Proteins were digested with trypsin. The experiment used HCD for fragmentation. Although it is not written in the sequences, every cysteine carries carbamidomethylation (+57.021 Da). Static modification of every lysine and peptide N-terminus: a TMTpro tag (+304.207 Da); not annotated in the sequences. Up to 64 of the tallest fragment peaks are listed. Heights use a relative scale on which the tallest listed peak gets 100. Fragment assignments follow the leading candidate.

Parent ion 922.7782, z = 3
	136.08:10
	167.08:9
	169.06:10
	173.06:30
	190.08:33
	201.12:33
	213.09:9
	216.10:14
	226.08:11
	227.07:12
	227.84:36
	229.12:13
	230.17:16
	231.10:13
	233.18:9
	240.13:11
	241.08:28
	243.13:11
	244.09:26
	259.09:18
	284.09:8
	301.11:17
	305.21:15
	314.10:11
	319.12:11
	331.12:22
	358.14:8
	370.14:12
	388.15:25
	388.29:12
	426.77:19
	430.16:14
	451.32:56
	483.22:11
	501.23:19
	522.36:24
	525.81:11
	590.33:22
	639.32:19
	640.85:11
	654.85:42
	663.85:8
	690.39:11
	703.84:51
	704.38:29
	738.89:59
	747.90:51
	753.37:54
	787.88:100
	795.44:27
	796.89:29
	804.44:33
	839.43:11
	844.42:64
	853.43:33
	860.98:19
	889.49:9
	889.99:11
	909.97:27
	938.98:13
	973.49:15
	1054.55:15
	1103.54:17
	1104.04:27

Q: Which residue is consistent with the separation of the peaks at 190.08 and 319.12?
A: The difference is 129.04, which corresponds to glutamate (E), residue mass 129.04.

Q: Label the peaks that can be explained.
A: 787.88 [b8-H2O++], 844.42 [b9-H2O++], 753.37 [b7++], 747.90 [b8-H3PO4++], 703.84 [b6++], 654.85 [b6-H3PO4++], 190.08 [y2+], 804.44 [b9-H3PO4++], 201.12 [SL internal], 853.43 [b9++], 173.06 [y2-NH3+], 796.89 [b8++], 704.38 [b7-H3PO4++], 241.08 [EE-H2O internal], 1104.04 [b14++ iso1], 909.97 [b10++], 244.09 [QD internal], 388.15 [GSQD internal], 331.12 [SQD internal], 590.33 [b5-H3PO4++], 426.77 [b2++], 860.98 [b10-H3PO4++], 639.32 [b5++], 259.09 [EE internal], 1103.54 [b14++], 301.11 [y3-H2O+], 1054.55 [b14-H3PO4++], 305.21 [intact tag], 973.49 [b12-NH3++], 430.16 [y4-H2O+], 216.10 [SQ internal], 231.10 [EE-CO internal], 229.12 [EV internal], 319.12 [y3+], 889.99 [b11-H3PO4++ iso1], 525.81 [b4-H3PO4++], 243.13 [IE internal], 889.49 [b11-H3PO4++]

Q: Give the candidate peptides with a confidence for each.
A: KDS[Phospho]EEEVSLLGSQDIEEGN
Confidence: near certain
Not ruled out: none

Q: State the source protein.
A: V-type proton ATPase 116 kDa subunit a 2 (ATP6V0A2, Q9Y487), residues 693 to 711.

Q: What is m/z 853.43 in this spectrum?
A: m/z 853.43 is assigned as b9++, that is, the first 9 residues (KDSEEEVSL), charge 2+.

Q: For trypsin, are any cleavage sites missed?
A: 1, C-terminal to K1.

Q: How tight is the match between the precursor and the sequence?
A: Theoretical m/z 922.7787; mass error -0.5 ppm.